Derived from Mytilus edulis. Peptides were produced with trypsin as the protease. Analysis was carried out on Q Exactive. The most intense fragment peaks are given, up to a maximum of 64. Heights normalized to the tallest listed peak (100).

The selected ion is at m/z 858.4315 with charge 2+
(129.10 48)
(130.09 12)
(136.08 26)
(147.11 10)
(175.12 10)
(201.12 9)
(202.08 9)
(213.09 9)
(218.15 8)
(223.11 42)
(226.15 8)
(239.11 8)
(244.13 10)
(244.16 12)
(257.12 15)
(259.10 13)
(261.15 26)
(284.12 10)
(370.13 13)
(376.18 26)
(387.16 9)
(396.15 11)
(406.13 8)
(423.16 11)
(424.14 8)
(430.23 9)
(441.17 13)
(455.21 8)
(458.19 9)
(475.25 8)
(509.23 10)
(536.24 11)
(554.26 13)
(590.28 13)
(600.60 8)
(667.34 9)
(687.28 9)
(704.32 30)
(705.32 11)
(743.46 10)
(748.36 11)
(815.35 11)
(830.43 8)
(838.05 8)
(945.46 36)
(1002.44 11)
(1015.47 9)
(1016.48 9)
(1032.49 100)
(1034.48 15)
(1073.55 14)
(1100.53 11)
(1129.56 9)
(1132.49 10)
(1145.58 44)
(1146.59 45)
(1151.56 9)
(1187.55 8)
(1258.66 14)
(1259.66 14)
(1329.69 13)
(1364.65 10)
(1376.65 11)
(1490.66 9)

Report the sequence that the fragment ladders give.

The uncharged mass of the precursor at m/z 858.4315 (2+) is 1714.848 Da.

y ladder (C-terminus first), start = water + proton (19.018):
y1 147.11: +128.09 = K
y2 261.15: +114.04 = N
y3 376.18: +115.03 = D
y4 475.25: +99.07 = V
y5 590.28: +115.03 = D
y6 704.32: +114.04 = N
y8 945.46: +241.14 = maybe L/I + Q; order not shown
y9 1032.49: +87.03 = S
y10 1145.58: +113.09 = L/I
y11 1258.66: +113.08 = L/I
y12 1329.69: +71.03 = A
Subtracting the last y ion from MH+: 386.17 = residues left unassigned

b series (read from the N-terminus; start 1.007, a proton):
b2 202.08: +201.07 = maybe N + S; order not shown
b3 259.10: +57.02 = G
b4 387.16: +128.06 = Q
b5 458.19: +71.03 = A

These steps get as far as {201.07}GQALLS{241.14}NDVDNK, leaving the gaps open. Any L could be I.

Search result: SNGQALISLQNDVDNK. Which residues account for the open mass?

201.07 Da is SN, whose residues add up to 201.075.
241.14 Da is LQ, whose residues add up to 241.143.
Peptide mass: 1714.849 Da (calculated).

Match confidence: confident, 99%
Marked peaks: 1032.49 y9, 129.10 y1-H2O, 1146.59 y10+i, 1145.58 y10, 945.46 y8, 704.32 y6, 376.18 y3, 261.15 y2, 257.12 int(GQA), 1259.66 y11+i, 1258.66 y11, 554.26 b6-NH3, 370.13 b4-NH3, 441.17 b5-NH3, 1329.69 y12, 259.10 b3, 590.28 y5, 130.09 y1-NH3, 815.35 y7-NH3, 244.13 y2-NH3, 147.11 y1, 1015.47 y9-NH3, 387.16 b4, 202.08 b2, 201.12 int(IS), 458.19 b5, 667.34 b7-NH3, 687.28 y6-NH3, 475.25 y4